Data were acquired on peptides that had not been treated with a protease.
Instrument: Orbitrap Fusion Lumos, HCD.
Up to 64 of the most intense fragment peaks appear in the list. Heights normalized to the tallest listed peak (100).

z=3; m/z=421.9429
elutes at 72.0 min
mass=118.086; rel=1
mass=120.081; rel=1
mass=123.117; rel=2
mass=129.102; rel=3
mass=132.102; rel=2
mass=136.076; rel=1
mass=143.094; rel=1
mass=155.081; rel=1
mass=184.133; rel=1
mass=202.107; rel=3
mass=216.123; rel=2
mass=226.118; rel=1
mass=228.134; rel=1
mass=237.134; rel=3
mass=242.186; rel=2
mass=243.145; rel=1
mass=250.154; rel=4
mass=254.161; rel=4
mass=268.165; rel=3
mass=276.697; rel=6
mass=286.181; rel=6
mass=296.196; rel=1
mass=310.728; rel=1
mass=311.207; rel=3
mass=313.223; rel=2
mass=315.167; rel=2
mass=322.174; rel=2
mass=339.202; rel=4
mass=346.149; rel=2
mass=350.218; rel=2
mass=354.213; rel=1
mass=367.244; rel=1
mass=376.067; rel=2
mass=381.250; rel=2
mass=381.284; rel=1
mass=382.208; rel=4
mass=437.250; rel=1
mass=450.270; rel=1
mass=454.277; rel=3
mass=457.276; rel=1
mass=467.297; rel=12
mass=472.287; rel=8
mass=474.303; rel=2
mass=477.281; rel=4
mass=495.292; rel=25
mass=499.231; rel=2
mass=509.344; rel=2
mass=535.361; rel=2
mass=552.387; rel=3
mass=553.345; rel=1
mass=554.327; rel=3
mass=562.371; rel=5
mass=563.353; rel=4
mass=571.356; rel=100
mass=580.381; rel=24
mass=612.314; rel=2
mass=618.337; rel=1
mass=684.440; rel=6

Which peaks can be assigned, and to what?
y1 +V at 118.086, y4 +RIS at 474.303, y5 +P at 571.356, y5^2 at 286.181, y6 +I at 684.440, b2 +LK at 242.186, b3 +A at 313.223, b5 +PG at 467.297, b6 +I at 580.381, y4-NH3 at 457.276, y5-H2O at 553.345, y5-NH3 at 554.327, b3-NH3 at 296.196, b5-NH3 at 450.270, b6-H2O at 562.371, b6-NH3 at 563.353, a6 at 552.387, int. PG at 155.081, int. APG at 226.118, int. PR at 254.161, int. PGI at 268.165, int. APGI at 339.202, int. KAPG at 354.213, int. IPR at 367.244, int. PGII at 381.250, int. PRIS at 454.277

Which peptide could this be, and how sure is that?
  LKAPGIIPRISV, 99%

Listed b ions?
b2, b3, b5 and b6.

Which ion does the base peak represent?
The signal at m/z 571.356 is annotated y5: the last 5 residues (PRISV), charge 1+.

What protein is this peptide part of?
ATP synthase F(1) complex subunit alpha, mitochondrial (ATP5F1A, P25705), residues 174 to 185.

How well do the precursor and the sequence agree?
Theoretical m/z 421.9431; mass error -0.5 ppm.